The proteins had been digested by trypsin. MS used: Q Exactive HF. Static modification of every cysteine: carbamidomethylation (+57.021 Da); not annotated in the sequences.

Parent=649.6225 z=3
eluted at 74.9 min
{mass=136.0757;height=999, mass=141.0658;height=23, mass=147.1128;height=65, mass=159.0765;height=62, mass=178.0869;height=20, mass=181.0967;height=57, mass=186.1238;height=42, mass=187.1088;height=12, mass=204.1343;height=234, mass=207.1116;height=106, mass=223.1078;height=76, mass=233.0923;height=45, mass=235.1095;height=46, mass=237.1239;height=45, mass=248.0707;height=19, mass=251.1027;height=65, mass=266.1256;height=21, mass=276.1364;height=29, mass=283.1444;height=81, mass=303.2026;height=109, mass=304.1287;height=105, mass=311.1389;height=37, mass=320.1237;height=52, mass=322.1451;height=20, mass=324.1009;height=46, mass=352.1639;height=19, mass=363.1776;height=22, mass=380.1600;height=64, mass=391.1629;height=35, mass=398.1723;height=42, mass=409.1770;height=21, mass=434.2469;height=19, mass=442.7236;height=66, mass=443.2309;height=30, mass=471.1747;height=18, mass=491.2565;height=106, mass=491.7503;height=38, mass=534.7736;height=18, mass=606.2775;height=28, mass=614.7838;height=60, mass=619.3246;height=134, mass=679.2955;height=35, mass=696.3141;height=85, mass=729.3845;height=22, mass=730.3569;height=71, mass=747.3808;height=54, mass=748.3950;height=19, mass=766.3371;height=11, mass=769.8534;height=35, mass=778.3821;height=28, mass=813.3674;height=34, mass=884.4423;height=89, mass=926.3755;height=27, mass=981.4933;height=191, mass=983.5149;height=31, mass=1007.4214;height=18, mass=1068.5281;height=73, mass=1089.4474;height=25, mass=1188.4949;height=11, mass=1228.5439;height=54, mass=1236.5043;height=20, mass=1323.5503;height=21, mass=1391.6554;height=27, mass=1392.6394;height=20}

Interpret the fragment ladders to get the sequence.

The precursor has m/z 649.6225 and charge 3+, which gives a neutral mass of 1945.846 Da.

Here is the y series, read from the C-terminus and starting from water plus a proton (19.018):
y1 147.1128: +128.0950 = K
y2 204.1343: +57.0215 = G
y3 303.2026: +99.0683 = V
y4 434.2469: +131.0443 = M
y ion 619.3246: +185.0777 = tentatively A + N, or G + Q, order unknown
y ion 747.3808: +128.0562 = Q
y ion 884.4423: +137.0615 = H
y ion 981.4933: +97.0510 = P
y ion 1068.5281: +87.0348 = S
y ion 1228.5439: +160.0158 = C(+57.02)
Whole peptide (MH+) minus the last y ion: 718.31 = an open gap

b ions, from the N-terminus, starting at a proton (1.007):
b2 159.0765: +158.0692 = tentatively A + S, or G + T, order unknown
b3 322.1451: +163.0686 = Y
b4 409.1770: +87.0319 = S

b 409.1770 plus y 1228.5439 differs from the neutral mass plus two protons by 310.14 = tentatively F + Y, order unknown

So far the sequence reads [158.0692 Da]YS[310.14 Da]CSPHQ[185.0777 Da]MVGK, with masses in place of the unread parts.

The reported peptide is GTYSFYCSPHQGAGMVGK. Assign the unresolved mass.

GT accounts for the 158.0692 gap (calc. 158.069).
FY accounts for the 310.14 gap (calc. 310.132).
GAG accounts for the 185.0777 gap (calc. 185.080).
Total: 1945.845 Da calculated, 1945.846 Da from the precursor.

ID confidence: 0.99
Peak annotations: {"y1 +K": 147.11, "y2 +G": 204.13, "y3 +V": 303.20, "y4 +M": 434.25, "y7 +GAG": 619.32, "y8 +Q": 747.38, "y9 +H": 884.44, "y9(2+)": 442.72, "y10 +P": 981.49, "y11 +S": 1068.53, "y11(2+)": 534.77, "y12 +C": 1228.54, "y12(2+)": 614.78, "y13(2+) +Y": 696.31, "y14(2+) +F": 769.85, "y15(2+) +S": 813.37, "b2 +GT": 159.08, "b3 +Y": 322.15, "b4 +S": 409.18, "y2-H2O": 186.12, "y2-NH3": 187.11, "y8-NH3": 730.36, "y12-NH3(2+)": 606.28, "b2-H2O": 141.07, "b3-H2O": 304.13, "b4-H2O": 391.16, "internal SF-CO": 207.11, "internal YS-CO": 223.11, "internal YS-H2O": 233.09, "internal SF": 235.11, "internal CS": 248.07, "internal YS": 251.10, "internal HQ": 266.13, "internal FY-CO": 283.14, "internal FY": 311.14, "internal YC": 324.10, "internal PHQ": 363.18, "internal YSF-H2O": 380.16, "internal YSF": 398.17, "Y immonium": 136.08}